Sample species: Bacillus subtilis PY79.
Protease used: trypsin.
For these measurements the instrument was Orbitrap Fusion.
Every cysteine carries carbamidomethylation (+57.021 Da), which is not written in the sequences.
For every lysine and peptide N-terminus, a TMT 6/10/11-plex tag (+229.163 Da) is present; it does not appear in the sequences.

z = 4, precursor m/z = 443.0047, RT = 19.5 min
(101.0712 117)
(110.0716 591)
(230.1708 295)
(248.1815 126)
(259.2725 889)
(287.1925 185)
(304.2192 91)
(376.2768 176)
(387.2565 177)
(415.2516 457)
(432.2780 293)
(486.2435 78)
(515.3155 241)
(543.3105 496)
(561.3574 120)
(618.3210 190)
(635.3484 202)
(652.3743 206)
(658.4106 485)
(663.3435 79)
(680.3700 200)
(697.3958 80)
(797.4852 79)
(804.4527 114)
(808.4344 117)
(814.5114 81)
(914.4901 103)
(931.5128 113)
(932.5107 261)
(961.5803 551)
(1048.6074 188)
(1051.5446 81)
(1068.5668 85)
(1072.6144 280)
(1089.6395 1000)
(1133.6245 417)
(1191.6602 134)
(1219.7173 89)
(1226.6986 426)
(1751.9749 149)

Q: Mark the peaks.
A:
ion	m/z
y(1) +K	376.2768
y(3) +GQ	561.3574
y(4) +P	658.4106
y(5) +R	814.5114
y(6) +F	961.5803
y(7) +Q	1089.6395
y(8) +H	1226.6986
b(1) +G	287.1925
b(2) +Q	415.2516
b(3) +Q	543.3105
b(4) +H	680.3700
b(5) +Q	808.4344
y(5)-NH3	797.4852
y(7)-NH3	1072.6144
b(4)-NH3	663.3435
a(2)	387.2565
a(3)	515.3155
a(4)	652.3743
imm. Q	101.0712
imm. H	110.0716
tag ion	230.1708

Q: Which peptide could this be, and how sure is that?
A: GQQHQFRPGQK
How sure: confident, 99%

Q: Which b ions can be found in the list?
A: b1, b2, b3, b4 and b5.

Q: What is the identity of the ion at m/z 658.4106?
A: The m/z 658.4106 peak is y(4), meaning the last 4 residues (PGQK), charge 1+.

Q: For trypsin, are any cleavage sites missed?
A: No, none.

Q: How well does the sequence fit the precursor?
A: From the calculated m/z, 443.0047, an error of -0.1 ppm follows.